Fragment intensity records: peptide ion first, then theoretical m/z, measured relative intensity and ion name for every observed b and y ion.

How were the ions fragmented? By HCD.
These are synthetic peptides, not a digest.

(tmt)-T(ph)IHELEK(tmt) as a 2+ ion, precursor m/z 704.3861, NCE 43
(997.588 13%) <y6>
(884.504 43%) <y5>
(747.445 64%) <y4>
(618.402 85%) <y3>
(524.268 2%) <b2>
(505.318 64%) <y2>
(442.756 19%) <y5^2>
(411.184 23%) <b1>
(376.276 100%) <y1>

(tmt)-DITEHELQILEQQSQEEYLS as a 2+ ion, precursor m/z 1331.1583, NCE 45
(1308.700 4%) <b9>
(1195.616 15%) <b8>
(1067.557 16%) <b7>
(954.473 44%) <b6>
(825.430 38%) <b5>
(775.917 2%) <b11^2>
(688.371 100%) <b4>
(559.329 33%) <b3>
(458.281 33%) <b2>
(345.197 64%) <b1>
(110.071 42%) <imm. H>

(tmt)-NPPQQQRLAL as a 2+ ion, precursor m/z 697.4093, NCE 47
(1050.605 24%) <y9>
(953.553 17%) <y8>
(922.494 2%) <b6>
(856.500 5%) <y7>
(794.436 6%) <b5>
(728.441 7%) <y6>
(666.377 17%) <b4>
(600.383 5%) <y5>
(539.801 3%) <b7^2>
(525.806 3%) <y9^2>
(477.280 2%) <y8^2>
(472.324 6%) <y4>
(441.266 19%) <b2>
(344.213 100%) <b1>
(316.223 53%) <y3>
(203.139 4%) <y2>
(132.102 4%) <y1>

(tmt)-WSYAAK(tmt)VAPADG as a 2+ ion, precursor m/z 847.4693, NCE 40
(1278.689 3%) <y11>
(1264.745 3%) <b7>
(1165.677 8%) <b6>
(1028.594 3%) <y9>
(957.557 3%) <y8>
(886.520 6%) <y7>
(809.953 9%) <b11^2>
(808.419 35%) <b5>
(752.440 2%) <b10^2>
(737.382 44%) <b4>
(668.395 35%) <b8^2>
(666.345 33%) <b3>
(632.876 50%) <b7^2>
(583.342 100%) <b6^2>
(503.282 36%) <b2>
(430.193 5%) <y5>
(416.250 48%) <b1>
(359.156 23%) <y4>
(262.103 3%) <y3>
(191.066 2%) <y2>

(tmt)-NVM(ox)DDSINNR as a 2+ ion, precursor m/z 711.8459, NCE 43
(907.403 6%) <b6>
(833.375 9%) <y7>
(820.371 4%) <b5>
(718.348 38%) <y6>
(705.344 2%) <b4>
(603.321 100%) <y5>
(590.317 3%) <b3>
(516.289 12%) <y4>
(443.282 34%) <b2>
(403.205 8%) <y3>
(344.213 82%) <b1>
(289.162 12%) <y2>
(175.119 39%) <y1>

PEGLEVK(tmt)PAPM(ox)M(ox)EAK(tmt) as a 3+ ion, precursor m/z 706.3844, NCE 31
(1150.667 47%) <b9>
(1135.569 25%) <y8>
(1079.630 3%) <b8>
(1038.516 3%) <y7>
(1010.547 8%) <y14^2>
(982.577 45%) <b7>
(967.479 25%) <y6>
(946.025 14%) <y13^2>
(917.515 4%) <y12^2>
(871.439 3%) <b14^2>
(870.426 4%) <y5>
(860.973 12%) <y11^2>
(835.920 3%) <b13^2>
(796.451 11%) <y10^2>
(771.399 2%) <b12^2>
(746.917 25%) <y9^2>
(723.391 19%) <y4>
(697.881 8%) <b11^2>
(625.319 10%) <b6>
(624.363 7%) <b10^2>
(576.355 42%) <y3>
(575.837 34%) <b9^2>
(568.288 20%) <y8^2>
(540.319 8%) <b8^2>
(526.251 20%) <b5>
(519.762 2%) <y7^2>
(491.792 80%) <b7^2>
(484.243 100%) <y6^2>
(447.313 31%) <y2>
(435.717 6%) <y5^2>
(397.208 18%) <b4>
(376.276 20%) <y1>
(362.199 3%) <y4^2>
(284.124 31%) <b3>
(227.103 34%) <b2>

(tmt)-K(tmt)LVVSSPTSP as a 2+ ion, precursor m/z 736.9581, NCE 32
(1357.846 3%) <b9>
(1270.813 7%) <b8>
(1072.713 26%) <b6>
(985.681 14%) <b5>
(898.649 16%) <b4>
(799.581 14%) <b3>
(700.512 7%) <b2>
(679.426 94%) <b9^2>
(635.910 100%) <b8^2>
(587.428 7%) <b1>
(585.387 2%) <b7^2>
(536.860 75%) <b6^2>
(493.344 22%) <b5^2>
(488.235 4%) <y5>
(401.203 27%) <y4>
(304.150 2%) <y3>
(203.103 33%) <y2>
(116.071 17%) <y1>

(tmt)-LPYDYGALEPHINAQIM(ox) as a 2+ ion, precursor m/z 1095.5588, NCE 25
(1598.842 2%) <b12>
(1472.720 2%) <y13>
(1309.657 2%) <y12>
(1252.635 53%) <y11>
(1251.646 33%) <b9>
(1181.598 2%) <y10>
(1122.603 9%) <b8>
(1068.514 4%) <y9>
(1013.036 14%) <b16^2>
(1009.519 7%) <b7>
(956.494 21%) <b15^2>
(939.472 43%) <y8>
(938.482 3%) <b6>
(924.435 2%) <y16^2>
(892.464 14%) <b14^2>
(881.461 7%) <b5>
(856.946 14%) <b13^2>
(842.419 3%) <y7>
(799.924 11%) <b12^2>
(743.382 19%) <b11^2>
(718.397 45%) <b4>
(705.360 6%) <y6>
(603.370 4%) <b3>
(592.276 14%) <y5>
(478.233 6%) <y4>
(440.307 2%) <b2>
(407.196 6%) <y3>
(343.254 100%) <b1>
(279.137 15%) <y2>
(166.053 4%) <y1>

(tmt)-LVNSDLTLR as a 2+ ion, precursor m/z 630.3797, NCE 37
(972.556 19%) <b7>
(917.505 28%) <y8>
(871.509 23%) <b6>
(818.437 16%) <y7>
(758.425 100%) <b5>
(704.394 7%) <y6>
(643.398 8%) <b4>
(617.362 4%) <y5>
(556.366 15%) <b3>
(502.335 83%) <y4>
(442.323 24%) <b2>
(389.251 5%) <y3>
(343.254 42%) <b1>
(288.203 7%) <y2>
(175.119 56%) <y1>

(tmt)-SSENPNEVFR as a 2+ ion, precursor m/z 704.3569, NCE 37
(1091.512 18%) <y9>
(1086.526 13%) <b8>
(1004.480 8%) <y8>
(987.458 41%) <b7>
(875.437 27%) <y7>
(858.415 28%) <b6>
(761.394 34%) <y6>
(744.373 14%) <b5>
(664.341 3%) <y5>
(647.320 100%) <b4>
(550.298 10%) <y4>
(533.277 34%) <b3>
(421.256 26%) <y3>
(404.234 15%) <b2>
(322.187 11%) <y2>
(317.202 17%) <b1>
(175.119 53%) <y1>